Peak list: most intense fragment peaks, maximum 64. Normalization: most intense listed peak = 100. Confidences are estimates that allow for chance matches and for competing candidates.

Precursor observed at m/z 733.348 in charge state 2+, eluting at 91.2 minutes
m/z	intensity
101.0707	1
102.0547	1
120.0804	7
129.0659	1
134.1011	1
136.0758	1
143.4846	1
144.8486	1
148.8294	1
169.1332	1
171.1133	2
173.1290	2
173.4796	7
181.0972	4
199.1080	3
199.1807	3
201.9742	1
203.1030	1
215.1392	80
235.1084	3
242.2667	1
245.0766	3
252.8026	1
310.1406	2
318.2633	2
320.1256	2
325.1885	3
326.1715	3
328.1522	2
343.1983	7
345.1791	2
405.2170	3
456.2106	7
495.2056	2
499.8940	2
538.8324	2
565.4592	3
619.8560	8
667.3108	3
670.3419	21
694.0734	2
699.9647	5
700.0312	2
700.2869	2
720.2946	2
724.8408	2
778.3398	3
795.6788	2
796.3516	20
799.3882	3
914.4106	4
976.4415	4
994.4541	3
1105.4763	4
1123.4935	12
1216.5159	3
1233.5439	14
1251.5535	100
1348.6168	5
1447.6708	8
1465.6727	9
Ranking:
  FSLGFDEPTEQPV [99%]
Intensity explained: 80%
Bonds covered: 9 of 12
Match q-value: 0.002
Observed mass: 1464.681 Da
Fragment ions:
101.0707	1	Imm-Q
102.0547	1	Imm-E
120.0804	7	Imm-F
129.0659	1	unknown
134.1011	1	unknown
136.0758	1	unknown
143.4846	1	unknown
144.8486	1	unknown
148.8294	1	unknown
169.1332	1	unknown
171.1133	2	internal LG
173.1290	2	unknown
173.4796	7	unknown
181.0972	4	internal PT-H2O
199.1080	3	internal PT
199.1807	3	unknown
201.9742	1	unknown
203.1030	1	unknown
215.1392	80	y2
235.1084	3	b2
242.2667	1	unknown
245.0766	3	internal DE
252.8026	1	unknown
310.1406	2	internal EPT-H2O
318.2633	2	unknown
320.1256	2	internal GFD
325.1885	3	y3-H2O
326.1715	3	y3-NH3
328.1522	2	internal EPT
343.1983	7	y3
345.1791	2	unknown
405.2170	3	b4
456.2106	7	internal PTEQ
495.2056	2	unknown
499.8940	2	unknown
538.8324	2	unknown
565.4592	3	unknown
619.8560	8	unknown
667.3108	3	b6
670.3419	21	y6
694.0734	2	unknown
699.9647	5	unknown
700.0312	2	unknown
700.2869	2	unknown
720.2946	2	unknown
724.8408	2	p-NH3++
778.3398	3	b7-H2O
795.6788	2	unknown
796.3516	20	b7
799.3882	3	y7
914.4106	4	y8
976.4415	4	b9-H2O
994.4541	3	b9
1105.4763	4	b10-H2O
1123.4935	12	b10
1216.5159	3	unknown
1233.5439	14	b11-H2O
1251.5535	100	b11
1348.6168	5	b12
1447.6708	8	unknown
1465.6727	9	unknown

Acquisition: Species: Homo sapiens. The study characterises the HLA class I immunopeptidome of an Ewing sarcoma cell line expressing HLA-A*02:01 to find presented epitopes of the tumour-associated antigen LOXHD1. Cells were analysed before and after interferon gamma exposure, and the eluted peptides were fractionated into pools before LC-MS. Sample details: run type: fraction series; strain: SK-N-MC expressing HLA-A*02:01; material: cells; health: Ewing sarcoma; treatment: untreated; extract: HLA class I peptides (bb7.2 immunoprecipitation); fraction: 6. Was there a digestion step? No, the peptides were measured without protease treatment. Note that the instrument was Orbitrap Fusion.